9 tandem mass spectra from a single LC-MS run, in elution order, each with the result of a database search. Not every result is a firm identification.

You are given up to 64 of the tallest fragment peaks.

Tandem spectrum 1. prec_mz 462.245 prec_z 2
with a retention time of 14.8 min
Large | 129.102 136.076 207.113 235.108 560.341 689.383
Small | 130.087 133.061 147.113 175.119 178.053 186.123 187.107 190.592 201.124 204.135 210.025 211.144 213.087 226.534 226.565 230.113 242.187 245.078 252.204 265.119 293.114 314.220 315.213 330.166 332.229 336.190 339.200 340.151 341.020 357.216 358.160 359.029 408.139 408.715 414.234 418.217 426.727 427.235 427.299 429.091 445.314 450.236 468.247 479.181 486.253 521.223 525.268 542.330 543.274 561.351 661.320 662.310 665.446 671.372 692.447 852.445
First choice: AYEDLKGK, probability 99%
Explained intensity: 86%; Observed mass: 922.475 Da
Peak annotations: {"147.113": "y1", "204.135": "y2", "332.229": "y3", "445.314": "y4", "560.341": "y5", "689.383": "y6", "852.445": "y7", "426.727": "y7++", "235.108": "b2", "479.181": "b4", "129.102": "y1-H2O", "130.087": "y1-NH3", "186.123": "y2-H2O", "187.107": "y2-NH3", "314.220": "y3-H2O", "542.330": "y5-H2O", "671.372": "y6-H2O", "336.190": "y6-H2O++", "418.217": "y7-NH3++", "207.113": "a2", "242.187": "int. LK", "245.078": "int. ED", "265.119": "int. YE-CO", "293.114": "int. YE", "340.151": "int. EDL-H2O", "357.216": "int. DLK", "358.160": "int. EDL", "408.139": "int. YED", "414.234": "int. DLKG", "486.253": "int. EDLK", "521.223": "int. YEDL", "136.076": "Y immonium"}

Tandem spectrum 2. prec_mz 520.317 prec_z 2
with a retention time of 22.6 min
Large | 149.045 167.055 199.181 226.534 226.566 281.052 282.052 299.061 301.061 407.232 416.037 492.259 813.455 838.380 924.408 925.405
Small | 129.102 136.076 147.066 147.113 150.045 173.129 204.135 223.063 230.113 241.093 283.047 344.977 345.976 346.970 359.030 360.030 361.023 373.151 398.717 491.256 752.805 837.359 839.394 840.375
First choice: LIPLRNEGK, probability 90%
Explained intensity: 18%; Observed mass: 1038.619 Da
Peak annotations: {"147.113": "y1", "204.135": "y2", "813.455": "y7", "407.232": "y7++", "129.102": "y1-H2O", "398.717": "y7-NH3++", "199.181": "a2"}

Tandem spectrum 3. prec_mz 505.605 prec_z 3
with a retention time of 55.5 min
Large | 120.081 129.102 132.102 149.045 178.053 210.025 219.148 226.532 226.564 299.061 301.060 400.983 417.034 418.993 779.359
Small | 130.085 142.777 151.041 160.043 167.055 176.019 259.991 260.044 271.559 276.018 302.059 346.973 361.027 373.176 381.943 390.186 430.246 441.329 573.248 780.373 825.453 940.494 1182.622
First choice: VFAEKDPANLPWK, probability 90%
Explained intensity: 19%; Observed mass: 1513.793 Da
Peak annotations: {"430.246": "y3", "825.453": "y7", "940.494": "y8", "1182.622": "b11", "129.102": "y1-H2O", "130.085": "y1-NH3", "219.148": "a2", "120.081": "F immonium"}

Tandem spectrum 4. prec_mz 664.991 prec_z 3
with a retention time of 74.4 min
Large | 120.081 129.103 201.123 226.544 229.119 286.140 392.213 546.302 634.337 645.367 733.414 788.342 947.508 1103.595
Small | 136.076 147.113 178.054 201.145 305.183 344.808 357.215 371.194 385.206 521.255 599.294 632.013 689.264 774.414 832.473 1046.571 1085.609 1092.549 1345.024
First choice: AHAYDMVINGFEVGGGSIR, probability 90%
Explained intensity: 18%; Observed mass: 1991.951 Da
Peak annotations: {"546.302": "y6", "645.367": "y7", "774.414": "y8", "1092.549": "y11", "788.342": "b7", "120.081": "F immonium", "136.076": "Y immonium"}

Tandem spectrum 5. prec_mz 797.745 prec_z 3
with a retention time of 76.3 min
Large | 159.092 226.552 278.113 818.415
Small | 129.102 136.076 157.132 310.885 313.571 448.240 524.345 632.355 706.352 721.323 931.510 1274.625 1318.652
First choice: YNVAKEPSALGSGWLGEAIATEK, probability 90%
Explained intensity: 57%; Observed mass: 2390.213 Da
Peak annotations: {"448.240": "y4", "632.355": "y6", "818.415": "y8", "931.510": "y9", "1318.652": "y13", "278.113": "b2", "1274.625": "b13", "129.102": "y1-H2O", "136.076": "Y immonium", "159.092": "W immonium"}

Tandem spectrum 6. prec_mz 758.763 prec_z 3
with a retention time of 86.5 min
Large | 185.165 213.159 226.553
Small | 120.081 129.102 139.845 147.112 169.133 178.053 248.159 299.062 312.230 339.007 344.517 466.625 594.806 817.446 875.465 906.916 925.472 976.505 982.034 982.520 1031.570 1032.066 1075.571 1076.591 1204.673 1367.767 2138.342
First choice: VIVITDPVAYKVTGAWDVVTK, probability 90%
Explained intensity: 54%; Observed mass: 2273.267 Da
Peak annotations: {"147.112": "y1", "248.159": "y2", "875.465": "y8", "976.505": "y9", "1075.571": "y10", "817.446": "y15++", "925.472": "y17++", "982.034": "y18++", "1031.570": "y19++", "213.159": "b2", "312.230": "b3", "129.102": "y1-H2O", "185.165": "a2", "1032.066": "y19++ isotope"}

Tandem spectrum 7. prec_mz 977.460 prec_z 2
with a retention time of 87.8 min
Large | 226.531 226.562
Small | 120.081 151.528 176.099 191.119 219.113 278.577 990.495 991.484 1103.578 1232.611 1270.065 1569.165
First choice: FASSEEAEIAYEFGYIK, probability 90%
Explained intensity: 27%; Observed mass: 1952.905 Da
Peak annotations: {"990.495": "y8", "1103.578": "y9", "1232.611": "y10", "219.113": "b2", "191.119": "a2", "120.081": "F immonium"}

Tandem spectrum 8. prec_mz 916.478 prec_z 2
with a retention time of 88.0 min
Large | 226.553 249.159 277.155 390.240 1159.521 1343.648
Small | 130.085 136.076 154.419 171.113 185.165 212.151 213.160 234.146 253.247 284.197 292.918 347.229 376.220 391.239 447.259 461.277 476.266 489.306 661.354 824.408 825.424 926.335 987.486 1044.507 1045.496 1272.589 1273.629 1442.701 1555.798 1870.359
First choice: IYLVALDGYYGQELSK, probability 99%
Explained intensity: 69%; Observed mass: 1830.941 Da
Peak annotations: {"234.146": "y2", "347.229": "y3", "476.266": "y4", "661.354": "y6", "824.408": "y7", "987.486": "y8", "1044.507": "y9", "1159.521": "y10", "1272.589": "y11", "1343.648": "y12", "1442.701": "y13", "1555.798": "y14", "277.155": "b2", "390.240": "b3", "489.306": "b4", "130.085": "y1-NH3", "249.159": "a2", "171.113": "int. VA", "185.165": "int. LV-CO", "213.160": "int. LV", "284.197": "int. LVA", "376.220": "int. YLV", "447.259": "int. YLVA", "136.076": "Y immonium"}

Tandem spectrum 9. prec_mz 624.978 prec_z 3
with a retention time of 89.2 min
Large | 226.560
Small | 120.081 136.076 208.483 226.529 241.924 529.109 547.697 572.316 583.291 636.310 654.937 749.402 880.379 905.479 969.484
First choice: EQESAFLVGYIAAAM[Oxidation]TR, probability 60%
Observed mass: 1871.912 Da
Peak annotations: {"636.310": "y6", "749.402": "y7", "969.484": "y9", "572.316": "y6-CH4SO", "905.479": "y9-CH4SO", "120.081": "F immonium", "136.076": "Y immonium"}

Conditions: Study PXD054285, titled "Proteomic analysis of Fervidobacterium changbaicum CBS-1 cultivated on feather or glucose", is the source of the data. Source organism: Fervidobacterium changbaicum. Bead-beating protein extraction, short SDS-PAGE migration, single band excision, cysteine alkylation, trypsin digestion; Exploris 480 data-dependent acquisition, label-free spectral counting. Sample details: strain: CBS-1; genome: CP026721. Enzyme: trypsin. Data acquired on Orbitrap Exploris 480.